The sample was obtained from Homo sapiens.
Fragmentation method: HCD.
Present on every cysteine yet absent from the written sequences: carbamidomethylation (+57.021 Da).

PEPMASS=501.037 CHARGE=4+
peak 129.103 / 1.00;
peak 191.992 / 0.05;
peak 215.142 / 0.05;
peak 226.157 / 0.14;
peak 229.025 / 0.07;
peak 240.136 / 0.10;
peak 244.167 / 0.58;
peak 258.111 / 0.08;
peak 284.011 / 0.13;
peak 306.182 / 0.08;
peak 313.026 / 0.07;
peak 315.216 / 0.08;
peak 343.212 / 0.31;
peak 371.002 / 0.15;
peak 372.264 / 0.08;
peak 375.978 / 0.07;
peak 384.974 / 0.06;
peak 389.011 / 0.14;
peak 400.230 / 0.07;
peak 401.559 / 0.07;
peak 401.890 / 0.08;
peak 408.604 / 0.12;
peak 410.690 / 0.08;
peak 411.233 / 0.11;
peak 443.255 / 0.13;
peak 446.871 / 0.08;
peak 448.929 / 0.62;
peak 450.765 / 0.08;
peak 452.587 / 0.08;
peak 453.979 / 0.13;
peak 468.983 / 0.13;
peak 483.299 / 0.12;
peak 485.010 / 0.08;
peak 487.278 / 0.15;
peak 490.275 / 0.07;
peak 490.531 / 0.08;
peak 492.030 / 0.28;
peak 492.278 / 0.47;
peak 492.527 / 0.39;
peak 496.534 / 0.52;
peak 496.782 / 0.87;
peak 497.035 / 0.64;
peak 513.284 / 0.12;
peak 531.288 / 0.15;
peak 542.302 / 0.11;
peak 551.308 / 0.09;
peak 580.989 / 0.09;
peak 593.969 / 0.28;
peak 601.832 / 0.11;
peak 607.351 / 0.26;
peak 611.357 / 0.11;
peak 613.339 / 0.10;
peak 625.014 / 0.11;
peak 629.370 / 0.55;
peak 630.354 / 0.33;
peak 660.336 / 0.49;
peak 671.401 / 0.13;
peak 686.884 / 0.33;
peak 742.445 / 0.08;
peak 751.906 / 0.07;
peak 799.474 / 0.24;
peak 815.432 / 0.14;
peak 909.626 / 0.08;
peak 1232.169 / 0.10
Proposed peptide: RSVTSEKGKQTGLEQKPK
Posterior probability: 0.99
Molecular formula: C84H149N27O29
Share of listed intensity explained: 61%
Source protein: Synaptotagmin-16 (SYT16, Q17RD7)
Protein positions: 209-226
Species: Homo sapiens
Precursor neutral mass: 2000.119 Da
Order not fixed by the main ion series: R1-V3, T4-S5, G8-K9, E14-Q15, P17-K18
Assigned peaks:
129.10  y1-H2O
496.78  p-NH3++++
497.04  p-NH3++++ isotope
244.17  y2
629.37  y5
496.53  p-H2O++++
660.34  b6
686.88  b13++
343.21  b3
607.35  y11++
799.47  y7
487.28  b9++
531.29  b5
226.16  y2-H2O
815.43  b15++
671.40  y12++
513.28  b5-H2O
483.30  y4-NH3
542.30  b10-H2O++
611.36  y5-H2O
601.83  b11++
551.31  b10++
450.77  y8++
372.26  y3
315.22  a3
401.89  b11+++ isotope
258.11  internal-EQ
306.18  y5-H2O++
742.45  y6
401.56  b11+++